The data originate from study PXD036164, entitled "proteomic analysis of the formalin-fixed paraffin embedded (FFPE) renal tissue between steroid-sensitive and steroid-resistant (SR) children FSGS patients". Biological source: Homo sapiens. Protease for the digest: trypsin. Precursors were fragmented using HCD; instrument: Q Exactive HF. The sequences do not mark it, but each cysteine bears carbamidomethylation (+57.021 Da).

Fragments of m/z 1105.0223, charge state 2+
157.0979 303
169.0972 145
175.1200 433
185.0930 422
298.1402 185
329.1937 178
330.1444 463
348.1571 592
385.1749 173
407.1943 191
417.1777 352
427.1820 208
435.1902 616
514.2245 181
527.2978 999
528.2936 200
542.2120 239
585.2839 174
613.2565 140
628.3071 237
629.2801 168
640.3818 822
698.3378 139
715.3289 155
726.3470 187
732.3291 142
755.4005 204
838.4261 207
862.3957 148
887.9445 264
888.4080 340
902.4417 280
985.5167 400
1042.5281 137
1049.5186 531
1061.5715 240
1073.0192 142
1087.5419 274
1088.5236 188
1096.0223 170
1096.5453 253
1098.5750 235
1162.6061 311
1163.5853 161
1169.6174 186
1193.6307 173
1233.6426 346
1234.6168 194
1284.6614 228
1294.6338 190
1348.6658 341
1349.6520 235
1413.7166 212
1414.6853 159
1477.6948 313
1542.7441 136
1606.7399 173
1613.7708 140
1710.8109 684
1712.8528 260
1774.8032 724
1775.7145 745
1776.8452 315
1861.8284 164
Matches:
* SPYSPAEEDALFM(+15.99)DLPTGPR (99%)
Modifications: oxidation on M13 | Molecular formula: C97H145N23O34S | Bonds covered: 15 of 19 | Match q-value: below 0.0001 | Protein: Pleckstrin homology domain-containing family A member 7 (PLEKHA7, Q6IQ23) | Position in protein: 363-382 | Residues whose order the peaks leave open: S1-P2, P5-A6, P16-T17, G18-P19
Interpreted peaks: 157.0979 = a2, 169.0972 = PA internal, 175.1200 = y1, 185.0930 = b2, 298.1402 = PAE internal, 329.1937 = y3, 330.1444 = b3-H2O, 348.1571 = b3, 385.1749 = SPAE internal, 407.1943 = a4, 417.1777 = b4-H2O, 427.1820 = PAEE internal, 435.1902 = b4, 514.2245 = b5-H2O, 527.2978 = y5, 542.2120 = PAEED internal, 640.3818 = y6, 732.3291 = b7, 755.4005 = y7, 902.4417 = y8, 985.5167 = y9-CH4SO, 1049.5186 = y9, 1073.0192 = p-CH4SO^2, 1096.0223 = p-H2O^2, 1162.6061 = y10, 1233.6426 = y11, 1284.6614 = y12-CH4SO, 1348.6658 = y12, 1413.7166 = y13-CH4SO, 1477.6948 = y13, 1542.7441 = y14-CH4SO, 1606.7399 = y14, 1774.8032 = y16, 1861.8284 = y17